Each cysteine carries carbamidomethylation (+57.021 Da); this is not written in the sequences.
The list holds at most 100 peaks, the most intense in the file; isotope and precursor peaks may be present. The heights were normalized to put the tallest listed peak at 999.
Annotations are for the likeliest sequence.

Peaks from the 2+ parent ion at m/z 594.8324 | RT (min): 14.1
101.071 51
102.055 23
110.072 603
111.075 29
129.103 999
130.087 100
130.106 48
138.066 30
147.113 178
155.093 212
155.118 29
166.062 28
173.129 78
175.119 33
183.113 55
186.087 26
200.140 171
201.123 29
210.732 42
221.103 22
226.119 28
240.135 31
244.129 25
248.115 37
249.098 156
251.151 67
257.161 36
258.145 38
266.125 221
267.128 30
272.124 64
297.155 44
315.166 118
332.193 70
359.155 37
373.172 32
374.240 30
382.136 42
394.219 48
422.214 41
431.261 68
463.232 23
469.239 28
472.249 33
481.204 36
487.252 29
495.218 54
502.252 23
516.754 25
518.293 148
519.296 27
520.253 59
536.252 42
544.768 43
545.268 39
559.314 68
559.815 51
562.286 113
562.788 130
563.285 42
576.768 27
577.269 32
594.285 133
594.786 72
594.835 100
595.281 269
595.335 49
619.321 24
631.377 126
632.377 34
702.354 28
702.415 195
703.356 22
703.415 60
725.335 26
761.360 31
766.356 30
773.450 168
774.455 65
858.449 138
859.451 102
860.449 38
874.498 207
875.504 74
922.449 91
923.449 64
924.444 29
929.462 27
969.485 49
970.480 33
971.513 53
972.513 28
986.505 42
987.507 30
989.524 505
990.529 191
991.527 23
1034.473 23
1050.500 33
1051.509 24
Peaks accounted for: y1 at 147.113 | y4 at 374.240 | y5 at 431.261 | y6 at 518.293 | y7 at 631.377 | y8 at 702.415 | y9 at 773.450 | y10 at 874.498 | y11 at 989.524 | y12++ at 559.314 | b2 at 200.140 | b3 at 315.166 | b5 at 487.252 | b11 at 929.462 | y1-H2O at 129.103 | y1-NH3 at 130.087 | y11-H2O at 971.513 | b2-NH3 at 183.113 | b3-H2O at 297.155 | b5-H2O at 469.239 | precursor++ at 594.835 | internal TAA-H2O at 226.119 | internal LSG-H2O at 240.135 | internal TAA at 244.129 | internal LSG at 258.145 | internal DTAA at 359.155 | y1-H2O isotope at 130.106 | y6 isotope at 519.296 | y12++ isotope at 559.815 | precursor++ isotope at 595.335 | y7 isotope at 632.377 | y8 isotope at 703.415 | y9 isotope at 774.455 | y10 isotope at 875.504 | y11-H2O isotope at 972.513 | y11 isotope at 990.529 | y11 2nd isotope at 991.527
Proposed sequence: AKDTAALSGGGIK (very high, 99%)
Modified residues: none
Calculated monoisotopic mass: 1187.6510 Da
Precursor mass error: -0.6 ppm
Intensity explained: 51%
Backbone bonds with an ion: 11 of 12
From protein: Sorting nexin-2 (LOC116297462, A0A6P8IA27)
Protein positions: 244-256
Order taken from the database: none

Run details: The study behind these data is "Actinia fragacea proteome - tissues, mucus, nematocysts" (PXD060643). Sampled organism(s): Actinia fragacea. Sample conditions: extract: SDT buffer protein extract, trypsin digest. enzyme=trypsin. Run on Q Exactive HF, fragmented with HCD.